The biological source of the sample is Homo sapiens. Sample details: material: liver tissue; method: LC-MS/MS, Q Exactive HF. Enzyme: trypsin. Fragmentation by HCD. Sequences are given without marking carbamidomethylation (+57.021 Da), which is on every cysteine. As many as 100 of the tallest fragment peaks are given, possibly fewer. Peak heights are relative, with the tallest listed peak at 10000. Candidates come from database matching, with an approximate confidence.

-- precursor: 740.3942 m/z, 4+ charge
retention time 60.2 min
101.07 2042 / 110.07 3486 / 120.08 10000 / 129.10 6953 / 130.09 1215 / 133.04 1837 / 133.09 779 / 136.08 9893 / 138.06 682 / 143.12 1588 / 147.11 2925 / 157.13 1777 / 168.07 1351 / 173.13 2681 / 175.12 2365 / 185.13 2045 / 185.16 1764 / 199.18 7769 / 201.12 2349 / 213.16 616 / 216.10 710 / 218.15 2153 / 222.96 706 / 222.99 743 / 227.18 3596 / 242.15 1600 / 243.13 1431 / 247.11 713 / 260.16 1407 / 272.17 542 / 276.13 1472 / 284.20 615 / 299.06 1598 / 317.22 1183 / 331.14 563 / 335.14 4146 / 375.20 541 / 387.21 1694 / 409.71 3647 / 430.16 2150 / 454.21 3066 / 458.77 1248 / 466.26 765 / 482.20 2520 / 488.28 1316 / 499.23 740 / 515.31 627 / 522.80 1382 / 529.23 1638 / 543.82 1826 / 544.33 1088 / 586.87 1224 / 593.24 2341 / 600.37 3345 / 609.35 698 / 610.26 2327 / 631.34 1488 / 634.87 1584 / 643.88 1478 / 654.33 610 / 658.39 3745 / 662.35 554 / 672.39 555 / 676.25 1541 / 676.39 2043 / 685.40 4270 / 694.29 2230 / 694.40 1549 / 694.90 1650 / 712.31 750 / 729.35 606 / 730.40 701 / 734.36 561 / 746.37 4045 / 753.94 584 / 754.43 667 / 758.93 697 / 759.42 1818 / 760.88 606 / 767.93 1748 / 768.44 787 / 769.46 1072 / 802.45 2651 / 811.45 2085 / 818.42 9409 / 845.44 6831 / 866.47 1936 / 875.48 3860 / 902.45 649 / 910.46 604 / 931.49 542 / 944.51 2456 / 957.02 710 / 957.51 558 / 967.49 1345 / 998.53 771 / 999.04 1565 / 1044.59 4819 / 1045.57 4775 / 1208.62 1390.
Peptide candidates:
* RKPIHHFLGISTFSQYTVVDENAVAK with an M+1 precursor - 0.85
* another sequence or form - 0.15
Chemical formula: C135H209N37O38
Backbone bonds with an ion: 18 of 25
Protein match: Alcohol dehydrogenase 1A (ADH1A, P07327)
Position in protein: 135-160
Organism: Homo sapiens
Order not fixed by the main ion series: R1-H6, E21-A23
Fragment annotation:
mz,ion
101.07,imm(Q)
110.07,imm(H)
120.08,imm(F)
129.10,y1-H2O
130.09,y1-NH3
136.08,imm(Y)
147.11,y1
201.12,y2-NH3
216.10,int. SQ
218.15,y2
242.15,int. AVA
243.13,y5-NH3++
284.20,int. LGI
317.22,y3
430.16,int. DENA
458.77,b7++
515.31,b8++
543.82,b9++
600.37,b10++
631.34,y6
634.87,b11-H2O++
643.88,b11++
685.40,b12-H2O++
694.40,b12++
694.90,b12++ isotope
729.35,y7-NH3
746.37,y7
758.93,b13-H2O++
759.42,b13-NH3++
767.93,b13++
769.46,b6
802.45,b14-H2O++
811.45,b14++
845.44,y8
866.47,b15-H2O++
875.48,b15++
944.51,y9
957.02,b16++
998.53,b17-H2O++
999.04,b17-NH3++
1208.62,y11